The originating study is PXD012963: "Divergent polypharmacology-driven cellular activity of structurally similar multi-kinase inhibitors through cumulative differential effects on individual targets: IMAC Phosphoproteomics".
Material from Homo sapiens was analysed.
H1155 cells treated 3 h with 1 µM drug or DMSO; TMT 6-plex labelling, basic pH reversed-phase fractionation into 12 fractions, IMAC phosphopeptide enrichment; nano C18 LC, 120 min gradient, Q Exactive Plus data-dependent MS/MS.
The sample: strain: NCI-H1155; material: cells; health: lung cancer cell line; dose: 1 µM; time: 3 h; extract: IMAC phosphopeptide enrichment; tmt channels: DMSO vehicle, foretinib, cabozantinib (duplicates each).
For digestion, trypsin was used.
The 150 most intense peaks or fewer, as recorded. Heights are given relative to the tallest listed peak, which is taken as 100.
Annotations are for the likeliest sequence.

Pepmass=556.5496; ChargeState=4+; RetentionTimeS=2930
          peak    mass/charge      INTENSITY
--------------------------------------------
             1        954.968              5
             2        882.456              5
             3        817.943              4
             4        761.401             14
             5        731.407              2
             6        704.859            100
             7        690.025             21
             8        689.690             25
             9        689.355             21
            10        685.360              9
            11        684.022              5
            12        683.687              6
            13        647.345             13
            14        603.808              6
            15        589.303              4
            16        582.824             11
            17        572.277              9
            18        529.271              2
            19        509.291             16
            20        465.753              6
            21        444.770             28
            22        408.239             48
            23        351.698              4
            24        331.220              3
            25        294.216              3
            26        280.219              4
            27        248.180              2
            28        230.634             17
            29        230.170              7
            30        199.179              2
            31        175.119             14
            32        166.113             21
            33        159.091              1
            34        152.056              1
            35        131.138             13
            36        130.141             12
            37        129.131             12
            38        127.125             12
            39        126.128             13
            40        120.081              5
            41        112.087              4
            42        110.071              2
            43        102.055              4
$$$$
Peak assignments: 175.119 is y1, 331.220 is y2, 166.113 is y2++, 230.634 is y3++, 589.303 is y4, 351.698 is y5++, 408.239 is y6++, 465.753 is y7++, 603.808 is y9++, 294.216 is b1++, 444.770 is b3++, 509.291 is b4++, 582.824 is b5++, 647.345 is b6++, 704.859 is b7++, 761.401 is b8++, 817.943 is b9++, 882.456 is b10++, 683.687 is b12+++, 572.277 is y4-NH3, 685.360 is y5-NH3, 102.055 is immonium E, 112.087 is immonium R-NH3, 120.081 is immonium F, 159.091 is immonium W, 230.170 is cleaved tag, 126.128 is tag reporter, 127.125 is tag reporter, 129.131 is tag reporter, 130.141 is tag reporter, 131.138 is tag reporter, 684.022 is b12+++ M+1
First choice: (+229.16)-K(+229.16)WDEFEDILEERR
Posterior probability: 99%
Other candidates: nothing close
Modifications: a TMT 6/10/11-plex tag on the N-terminus and a TMT 6/10/11-plex tag on K1; Molecular formula: C94[13C]8H157N23[15N]2O30; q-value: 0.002; Protein's organism: Homo sapiens; Measured neutral mass: 2222.169 Da